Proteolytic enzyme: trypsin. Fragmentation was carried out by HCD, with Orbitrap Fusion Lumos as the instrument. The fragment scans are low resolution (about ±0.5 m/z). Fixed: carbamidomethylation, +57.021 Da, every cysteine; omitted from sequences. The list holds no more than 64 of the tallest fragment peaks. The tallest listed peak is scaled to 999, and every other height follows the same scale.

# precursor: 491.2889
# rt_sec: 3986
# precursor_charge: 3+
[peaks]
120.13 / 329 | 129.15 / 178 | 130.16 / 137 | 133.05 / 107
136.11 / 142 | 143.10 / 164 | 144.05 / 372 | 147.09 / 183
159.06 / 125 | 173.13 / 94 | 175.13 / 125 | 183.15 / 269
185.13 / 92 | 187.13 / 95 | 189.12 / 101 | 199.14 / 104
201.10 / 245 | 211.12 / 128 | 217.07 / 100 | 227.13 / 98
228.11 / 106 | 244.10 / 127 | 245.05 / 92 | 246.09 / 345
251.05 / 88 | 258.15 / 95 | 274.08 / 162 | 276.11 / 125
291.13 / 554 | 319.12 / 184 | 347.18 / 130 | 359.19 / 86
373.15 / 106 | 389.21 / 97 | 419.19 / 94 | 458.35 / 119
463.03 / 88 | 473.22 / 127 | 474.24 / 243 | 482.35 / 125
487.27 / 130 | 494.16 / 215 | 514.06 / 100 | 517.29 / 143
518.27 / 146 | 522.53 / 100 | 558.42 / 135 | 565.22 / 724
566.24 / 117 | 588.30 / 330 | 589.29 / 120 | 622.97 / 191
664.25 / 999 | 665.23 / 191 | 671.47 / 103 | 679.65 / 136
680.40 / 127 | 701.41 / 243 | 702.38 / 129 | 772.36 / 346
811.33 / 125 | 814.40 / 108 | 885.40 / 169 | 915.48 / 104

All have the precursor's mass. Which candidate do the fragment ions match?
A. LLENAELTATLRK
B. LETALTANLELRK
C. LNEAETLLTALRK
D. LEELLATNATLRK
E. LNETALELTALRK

Answer: C

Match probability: 99%
Marked peaks: 588.30 [y5]; 701.41 [y6]; 622.97 [y11(2+)]; 147.09 [y1]; 558.42 [y10(2+)]; 487.27 [y4]; 702.38 [y6 13C]; 589.29 [y5 13C]; 458.35 [y8(2+)]; 814.40 [y7]; 228.11 [b2]; 915.48 [y8]